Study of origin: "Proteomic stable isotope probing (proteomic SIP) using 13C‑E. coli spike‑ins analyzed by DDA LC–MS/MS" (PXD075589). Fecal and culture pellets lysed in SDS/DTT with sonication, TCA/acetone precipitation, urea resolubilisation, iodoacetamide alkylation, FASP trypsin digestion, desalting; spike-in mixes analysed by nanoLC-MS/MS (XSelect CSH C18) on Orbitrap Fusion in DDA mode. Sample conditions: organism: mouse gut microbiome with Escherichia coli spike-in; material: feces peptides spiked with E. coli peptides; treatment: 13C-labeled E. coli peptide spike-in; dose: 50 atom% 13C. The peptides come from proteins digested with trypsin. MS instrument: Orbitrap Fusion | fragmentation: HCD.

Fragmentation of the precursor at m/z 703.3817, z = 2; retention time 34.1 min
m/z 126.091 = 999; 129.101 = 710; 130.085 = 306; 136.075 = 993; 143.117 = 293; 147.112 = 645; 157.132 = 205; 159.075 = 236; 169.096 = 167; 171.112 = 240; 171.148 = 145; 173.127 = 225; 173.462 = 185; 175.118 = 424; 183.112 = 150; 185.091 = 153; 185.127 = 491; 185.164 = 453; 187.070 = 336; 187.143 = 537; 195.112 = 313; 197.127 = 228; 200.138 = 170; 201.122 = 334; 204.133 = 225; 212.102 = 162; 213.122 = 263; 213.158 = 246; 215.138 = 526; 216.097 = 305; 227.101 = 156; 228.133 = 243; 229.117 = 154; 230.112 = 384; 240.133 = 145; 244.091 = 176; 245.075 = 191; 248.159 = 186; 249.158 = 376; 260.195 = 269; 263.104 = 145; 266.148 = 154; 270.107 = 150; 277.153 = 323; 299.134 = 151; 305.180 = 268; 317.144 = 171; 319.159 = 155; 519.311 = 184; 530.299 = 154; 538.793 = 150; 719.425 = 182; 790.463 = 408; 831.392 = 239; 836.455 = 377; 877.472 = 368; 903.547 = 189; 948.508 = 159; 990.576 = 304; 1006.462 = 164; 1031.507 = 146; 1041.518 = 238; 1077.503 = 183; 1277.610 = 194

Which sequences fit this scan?
1) GETQSLATVTLGTK - very strong, 99%

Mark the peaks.
y1 +K	147.112
y2 +T	248.159
y3 +G	305.180
y5 +TL	519.311
y7 +TV	719.425
y8 +A	790.463
y9 +L	903.547
y10 +S	990.576
b2 +GE	187.070
y1-H2O	129.101
y1-NH3	130.085
b3-H2O	270.107
a2	159.075

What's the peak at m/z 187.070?
The peak at m/z 187.070 is the ion b2, which here means the first 2 residues (GE), charge 1+.

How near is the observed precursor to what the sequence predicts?
The mass error is +2.0 ppm, as the calculated m/z is 703.3803.

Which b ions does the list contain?
b2.